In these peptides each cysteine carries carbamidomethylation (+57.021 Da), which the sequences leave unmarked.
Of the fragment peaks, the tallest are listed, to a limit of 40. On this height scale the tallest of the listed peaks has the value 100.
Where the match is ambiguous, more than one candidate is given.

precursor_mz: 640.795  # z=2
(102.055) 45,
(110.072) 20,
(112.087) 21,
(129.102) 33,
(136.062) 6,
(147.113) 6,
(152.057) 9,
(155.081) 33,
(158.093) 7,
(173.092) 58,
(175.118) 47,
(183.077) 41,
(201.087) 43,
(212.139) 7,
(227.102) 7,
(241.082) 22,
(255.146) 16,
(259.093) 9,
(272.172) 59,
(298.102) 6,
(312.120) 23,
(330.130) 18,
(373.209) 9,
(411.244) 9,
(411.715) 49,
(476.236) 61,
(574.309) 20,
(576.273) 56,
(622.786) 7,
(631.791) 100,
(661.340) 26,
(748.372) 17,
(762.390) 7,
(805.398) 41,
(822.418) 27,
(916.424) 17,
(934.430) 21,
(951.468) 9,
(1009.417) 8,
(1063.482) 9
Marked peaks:
175.12 → y1
272.17 → y2
822.42 → y7
411.72 → y7(2+)
951.47 → y8
476.24 → y8(2+)
576.27 → y10(2+)
201.09 → b2
330.13 → b3
1009.42 → b9
158.09 → y1-NH3
255.15 → y2-NH3
411.24 → y3-NH3
574.31 → y4-NH3
661.34 → y5-NH3
748.37 → y6-NH3
805.40 → y7-NH3
934.43 → y8-NH3
1063.48 → y9-NH3
183.08 → b2-H2O
312.12 → b3-H2O
102.06 → a1
173.09 → a2
631.79 → precursor-H2O(2+)
241.08 → internal EE-H2O
259.09 → internal EE
112.09 → imm. R-NH3
Best candidate: EAEEGSSYRPR [0.99]
Mods: none | Molecular formula: C52H81N17O21 | Calculated monoisotopic mass: 1279.5793 Da | Share of listed intensity explained: 84% | Backbone bonds with an ion: 6 of 10 | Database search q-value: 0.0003 | Measured neutral mass: 1279.575 Da

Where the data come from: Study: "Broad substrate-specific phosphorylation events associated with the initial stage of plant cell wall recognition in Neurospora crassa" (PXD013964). Species sampled: Neurospora crassa. Recorded for this sample: strain: FGSC 2489; genotype: wild type; medium: Vogel's salts, pre-grown on 2% sucrose; treatment: glucomannodextrins; dose: 2 mM; time: 2 minute. The protein sample was treated with trypsin for digestion. Spectra were acquired on Q Exactive.